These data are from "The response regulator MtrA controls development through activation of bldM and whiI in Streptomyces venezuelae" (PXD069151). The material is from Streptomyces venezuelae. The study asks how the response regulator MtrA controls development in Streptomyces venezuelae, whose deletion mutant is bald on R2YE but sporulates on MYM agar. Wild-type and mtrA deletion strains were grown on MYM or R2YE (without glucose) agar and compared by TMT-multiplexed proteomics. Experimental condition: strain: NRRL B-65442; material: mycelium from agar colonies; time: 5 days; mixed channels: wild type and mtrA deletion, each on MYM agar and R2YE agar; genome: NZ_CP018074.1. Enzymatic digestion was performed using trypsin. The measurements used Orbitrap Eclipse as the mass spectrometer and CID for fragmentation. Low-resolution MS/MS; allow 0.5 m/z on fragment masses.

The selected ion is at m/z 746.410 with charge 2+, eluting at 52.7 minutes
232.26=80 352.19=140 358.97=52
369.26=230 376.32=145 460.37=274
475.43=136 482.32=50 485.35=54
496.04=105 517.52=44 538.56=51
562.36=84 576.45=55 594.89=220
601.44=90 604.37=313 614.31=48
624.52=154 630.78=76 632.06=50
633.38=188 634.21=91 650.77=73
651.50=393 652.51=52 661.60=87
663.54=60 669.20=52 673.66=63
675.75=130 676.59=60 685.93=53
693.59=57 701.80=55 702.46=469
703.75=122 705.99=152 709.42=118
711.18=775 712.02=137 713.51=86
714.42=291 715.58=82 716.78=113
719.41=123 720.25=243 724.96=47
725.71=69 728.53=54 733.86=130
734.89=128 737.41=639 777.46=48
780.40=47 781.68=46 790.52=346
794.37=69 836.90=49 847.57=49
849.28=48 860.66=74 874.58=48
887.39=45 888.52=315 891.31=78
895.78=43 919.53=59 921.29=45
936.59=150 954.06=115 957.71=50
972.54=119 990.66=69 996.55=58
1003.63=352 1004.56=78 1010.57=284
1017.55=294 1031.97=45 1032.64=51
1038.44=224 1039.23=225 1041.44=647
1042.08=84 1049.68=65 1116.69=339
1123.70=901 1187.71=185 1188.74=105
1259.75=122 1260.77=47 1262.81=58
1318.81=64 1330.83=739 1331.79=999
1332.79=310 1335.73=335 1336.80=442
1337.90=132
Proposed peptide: (+304.21)-AVEGEGYIPPR (prob. 99%)
PTMs: a TMTpro tag on the N-terminus | Molecular formula: C61[13C]7H107N15[15N]2O20 | Calculated monoisotopic mass: 1490.8054 Da | Intensity explained: 29% | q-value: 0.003 | Source protein: ABC transporter substrate-binding protein (DEJ46_10695, A0A5P2B245) | Position in protein: 353-363 | Order not fixed by the main ion series: G4-E5, P9-R11
Assigned peaks: 1123.70: b8 | 737.41: parent-H2O^2 | 702.46: y6 | 790.52: b5 | 1116.69: y10 | 888.52: y8 | 604.37: b3 | 1017.55: y9 | 1010.57: b7 | 369.26: y3 | 633.38: a4 | 376.32: b1 | 352.19: y3-NH3 or y6^2 | 475.43: b2 | 576.45: a3 | 482.32: y4 | 847.57: b6